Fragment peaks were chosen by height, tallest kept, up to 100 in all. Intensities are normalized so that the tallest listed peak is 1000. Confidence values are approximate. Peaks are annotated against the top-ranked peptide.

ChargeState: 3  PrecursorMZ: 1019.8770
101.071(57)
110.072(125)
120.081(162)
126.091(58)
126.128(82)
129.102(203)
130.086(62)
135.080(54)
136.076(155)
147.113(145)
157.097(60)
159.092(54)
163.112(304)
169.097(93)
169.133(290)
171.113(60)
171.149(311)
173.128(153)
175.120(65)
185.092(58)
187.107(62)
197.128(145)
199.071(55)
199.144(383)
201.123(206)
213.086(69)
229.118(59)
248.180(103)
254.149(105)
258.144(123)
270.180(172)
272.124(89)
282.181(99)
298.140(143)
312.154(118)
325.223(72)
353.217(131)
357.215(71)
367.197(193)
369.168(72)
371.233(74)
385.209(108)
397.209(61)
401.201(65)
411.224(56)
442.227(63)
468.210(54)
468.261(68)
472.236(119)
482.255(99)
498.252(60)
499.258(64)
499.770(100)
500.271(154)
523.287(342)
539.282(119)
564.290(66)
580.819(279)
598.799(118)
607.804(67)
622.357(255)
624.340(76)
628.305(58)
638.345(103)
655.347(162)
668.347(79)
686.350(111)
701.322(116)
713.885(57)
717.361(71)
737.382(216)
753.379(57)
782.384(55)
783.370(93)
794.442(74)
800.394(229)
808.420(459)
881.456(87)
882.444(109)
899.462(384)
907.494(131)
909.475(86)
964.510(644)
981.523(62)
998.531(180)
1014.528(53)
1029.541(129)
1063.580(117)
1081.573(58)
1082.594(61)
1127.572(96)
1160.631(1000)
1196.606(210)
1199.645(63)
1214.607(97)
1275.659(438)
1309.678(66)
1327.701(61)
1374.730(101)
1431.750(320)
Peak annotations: 147.113 (y1 +K), 367.197 (y3 +GY), 523.287 (y4 +K(fo)), 622.357 (y5 +V), 737.382 (y6 +D), 808.420 (y7 +A), 907.494 (y8 +V), 964.510 (y9 +G), 1063.580 (y10 +V), 1160.631 (y11 +P), 580.819 (y11++), 1275.659 (y12 +D), 1374.730 (y13 +V), 1431.750 (y14 +G), 199.144 (b2 +VV), 270.180 (b3 +A), 371.233 (b4 +T), 500.271 (b5 +E), 686.350 (b6 +W), 800.394 (b7 +N), 899.462 (b8 +V), 998.531 (b9 +V), 1127.572 (b10 +E), 1214.607 (b11 +S), 1327.701 (b12 +L), 129.102 (y1-H2O), 130.086 (y1-NH3), 353.217 (b4-H2O), 668.347 (b6-H2O), 782.384 (b7-H2O), 783.370 (b7-NH3), 881.456 (b8-H2O), 882.444 (b8-NH3), 1196.606 (b11-H2O), 1309.678 (b12-H2O), 171.149 (a2), 157.097 (internal GV), 169.097 (internal VS-H2O), 169.133 (internal PV-CO), 171.113 (internal VA), 173.128 (internal SL-CO), 185.092 (internal DP-CO), 187.107 (internal VS), 197.128 (internal PV), 201.123 (internal SL), 213.086 (internal DP), 229.118 (internal VE), 254.149 (internal PVG), 258.144 (internal SLG), 272.124 (internal GVD), 312.154 (internal VDP), 357.215 (internal VSLG), 385.209 (internal LGVD), 401.201 (internal VATE), 411.224 (internal VDPV), 442.227 (internal NVVE), 539.282 (internal PVGVAD), 136.076 (imm. Y), 159.092 (imm. W)
Best hit: VVATEWNVVESLVSLGVDPVGVADVK(fo)GYK (0.90)
Modified residues: formylation on K26
Calculated mass: 3056.6070 Da
Organism: Streptomyces coelicolor
Stretches of unproven order: V13-L15, G27-Y28

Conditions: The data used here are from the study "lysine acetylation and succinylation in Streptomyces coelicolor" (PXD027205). Sample: Streptomyces coelicolor. The study maps lysine acetylation and succinylation in Streptomyces coelicolor and tests how deleting the sirtuin-type deacylases CobB1 and CobB2 changes them. Wild type was profiled for the acetylome, and wild type, ∆SccobB1 and ∆SccobB2 were quantified in three biological replicates after antibody enrichment of acetylated or succinylated peptides. Experimental condition: strain: M145; material: mycelium cells; medium: TSB with 50 mM glucose; time: log phase, 2 days. The protease used was trypsin. Measured on Q Exactive HF-X (HCD).